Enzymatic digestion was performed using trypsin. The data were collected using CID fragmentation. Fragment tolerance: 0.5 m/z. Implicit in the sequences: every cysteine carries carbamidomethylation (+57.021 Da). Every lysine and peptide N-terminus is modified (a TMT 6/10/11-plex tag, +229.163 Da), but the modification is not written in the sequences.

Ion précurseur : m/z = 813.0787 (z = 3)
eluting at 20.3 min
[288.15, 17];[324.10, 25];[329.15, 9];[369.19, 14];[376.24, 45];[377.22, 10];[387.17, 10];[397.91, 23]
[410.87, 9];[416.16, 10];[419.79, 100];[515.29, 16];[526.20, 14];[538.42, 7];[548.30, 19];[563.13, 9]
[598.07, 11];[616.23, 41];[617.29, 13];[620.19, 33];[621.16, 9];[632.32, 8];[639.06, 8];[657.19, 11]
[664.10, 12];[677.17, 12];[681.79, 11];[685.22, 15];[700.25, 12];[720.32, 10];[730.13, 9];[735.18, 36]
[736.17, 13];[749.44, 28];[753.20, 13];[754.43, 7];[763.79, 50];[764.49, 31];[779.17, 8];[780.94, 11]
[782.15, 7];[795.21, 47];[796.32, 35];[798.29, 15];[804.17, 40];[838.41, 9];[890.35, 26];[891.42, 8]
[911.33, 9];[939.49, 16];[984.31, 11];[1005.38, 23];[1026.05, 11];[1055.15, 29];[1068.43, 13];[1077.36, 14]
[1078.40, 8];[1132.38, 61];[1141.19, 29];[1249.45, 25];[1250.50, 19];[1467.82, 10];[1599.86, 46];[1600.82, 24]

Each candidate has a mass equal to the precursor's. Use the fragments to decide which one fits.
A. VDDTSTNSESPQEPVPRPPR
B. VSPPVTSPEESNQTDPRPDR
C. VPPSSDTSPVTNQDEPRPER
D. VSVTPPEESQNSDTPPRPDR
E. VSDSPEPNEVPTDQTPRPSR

Answer: D
Matching the b and y ions to the spectrum gives 7 for A, 7 for B, 5 for C, 17 for D and 5 for E.

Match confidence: 99%
Marked peaks: 419.79 -> y7++; 1132.38 -> b19++; 1599.86 -> b13+; 616.23 -> b4+; 1055.15 -> y19++; 1600.82 -> b13+ M+1; 515.29 -> b3+; 939.49 -> b7+; 685.22 -> y12++; 369.19 -> y3-H2O+ or y6++; 526.20 -> y4-NH3+; 617.29 -> b4+ M+1; 1068.43 -> b8+; 1026.05 -> b17++; 720.32 -> y6-NH3+; 416.16 -> b2+; 387.17 -> y3+; 838.41 -> y7+; 911.33 -> y16++; 329.15 -> b1+